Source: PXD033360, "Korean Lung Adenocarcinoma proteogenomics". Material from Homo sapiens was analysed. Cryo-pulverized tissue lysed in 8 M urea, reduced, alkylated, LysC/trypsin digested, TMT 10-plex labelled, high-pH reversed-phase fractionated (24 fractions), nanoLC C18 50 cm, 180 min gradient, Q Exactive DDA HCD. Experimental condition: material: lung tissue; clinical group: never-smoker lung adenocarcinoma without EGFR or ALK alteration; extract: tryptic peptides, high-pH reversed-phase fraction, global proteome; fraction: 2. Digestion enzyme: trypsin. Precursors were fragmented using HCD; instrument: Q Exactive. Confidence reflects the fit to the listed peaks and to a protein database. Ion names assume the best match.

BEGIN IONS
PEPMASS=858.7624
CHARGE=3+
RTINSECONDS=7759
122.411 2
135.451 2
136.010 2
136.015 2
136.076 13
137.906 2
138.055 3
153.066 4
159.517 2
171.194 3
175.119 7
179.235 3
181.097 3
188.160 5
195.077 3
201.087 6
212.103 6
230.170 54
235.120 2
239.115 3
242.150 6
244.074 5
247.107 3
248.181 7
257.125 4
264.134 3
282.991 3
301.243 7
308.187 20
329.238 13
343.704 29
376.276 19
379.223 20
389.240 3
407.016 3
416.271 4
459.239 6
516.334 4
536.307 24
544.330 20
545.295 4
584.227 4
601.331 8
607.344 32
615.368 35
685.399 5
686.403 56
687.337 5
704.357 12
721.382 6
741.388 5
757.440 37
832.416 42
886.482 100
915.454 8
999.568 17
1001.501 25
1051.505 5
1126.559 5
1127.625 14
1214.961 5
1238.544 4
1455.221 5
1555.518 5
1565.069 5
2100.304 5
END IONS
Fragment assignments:
* 376.276 = y1
* 536.307 = y2
* 607.344 = y3
* 721.382 = y4
* 329.238 = b1
* 416.271 = b2
* 544.330 = b3
* 615.368 = b4
* 686.403 = b5
* 757.440 = b6
* 886.482 = b7
* 999.568 = b8
* 1127.625 = b9
* 704.357 = y4-NH3
* 832.416 = y5-NH3
* 301.243 = a1
* 516.334 = a3
* 201.087 = internal-AE
* 242.150 = internal-LQ
* 257.125 = internal-QQ
* 136.076 = imm Y
* 230.170 = intact tag
Proposed sequence: [TMT6plex]-VSQAAAELQQYC[Carbamidomethyl]M[Oxidation]QNAC[Carbamidomethyl]K[TMT6plex]
Chance of being right: 90%
Runners-up: -
Monoisotopic mass: 2573.2442 Da
Explained intensity: 67%
Cleavages seen: 13 of 17
Source protein: Guanine nucleotide-binding protein G(I)/G(S)/G(O) subunit gamma-10 (GNG10, P50151)
Observed mass: 2573.265 Da
Residues whose order the peaks leave open: Q10-Q14